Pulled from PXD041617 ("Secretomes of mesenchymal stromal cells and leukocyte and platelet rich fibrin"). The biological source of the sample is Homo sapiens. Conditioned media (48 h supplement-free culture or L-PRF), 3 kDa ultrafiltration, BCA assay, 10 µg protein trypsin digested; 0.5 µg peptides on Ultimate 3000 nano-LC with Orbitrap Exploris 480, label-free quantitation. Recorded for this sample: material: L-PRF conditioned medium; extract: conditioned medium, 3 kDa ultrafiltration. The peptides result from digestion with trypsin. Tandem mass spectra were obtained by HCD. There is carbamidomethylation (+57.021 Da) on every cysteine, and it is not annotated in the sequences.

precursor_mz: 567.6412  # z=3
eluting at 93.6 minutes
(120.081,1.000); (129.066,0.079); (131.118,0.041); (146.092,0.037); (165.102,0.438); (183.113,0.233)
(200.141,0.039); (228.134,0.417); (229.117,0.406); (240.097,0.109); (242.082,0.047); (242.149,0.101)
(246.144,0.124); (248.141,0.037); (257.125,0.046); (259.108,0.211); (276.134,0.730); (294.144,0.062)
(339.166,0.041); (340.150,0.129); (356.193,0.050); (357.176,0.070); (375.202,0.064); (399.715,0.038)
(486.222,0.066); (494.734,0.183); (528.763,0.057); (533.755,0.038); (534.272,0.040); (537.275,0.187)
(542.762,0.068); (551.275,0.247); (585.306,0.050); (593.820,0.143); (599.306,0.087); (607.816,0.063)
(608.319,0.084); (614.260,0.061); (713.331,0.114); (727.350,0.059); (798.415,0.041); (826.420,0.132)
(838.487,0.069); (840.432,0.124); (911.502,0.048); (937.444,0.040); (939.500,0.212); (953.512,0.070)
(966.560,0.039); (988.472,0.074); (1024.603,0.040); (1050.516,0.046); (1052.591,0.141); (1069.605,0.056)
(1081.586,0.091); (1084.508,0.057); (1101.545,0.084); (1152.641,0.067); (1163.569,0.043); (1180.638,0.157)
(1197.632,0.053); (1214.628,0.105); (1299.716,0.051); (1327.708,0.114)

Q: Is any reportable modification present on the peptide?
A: Modifications to report: none.

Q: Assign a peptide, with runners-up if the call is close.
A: FQVDNNNRLLLQQV
Estimated confidence: confident
Competing matches: n/a

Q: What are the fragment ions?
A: F immonium (120.081); y2-H2O (228.134); y2-NH3 (229.117); int LQ (242.149); y2 (246.144); a2 (248.141); int QQ (257.125); b2-NH3 (259.108); b2 (276.134); y3-H2O (356.193); y3-NH3 (357.176); b3 (375.202); b8-NH3^2+ (486.222); b8^2+ (494.734); b9-NH3^2+ (542.762); b9^2+ (551.275); b10-NH3^2+ (599.306); b10^2+ (607.816); b10^2+ M+1 (608.319); b9-NH3 (1084.508); b9 (1101.545); b10 (1214.628); a11 (1299.716); b11 (1327.708)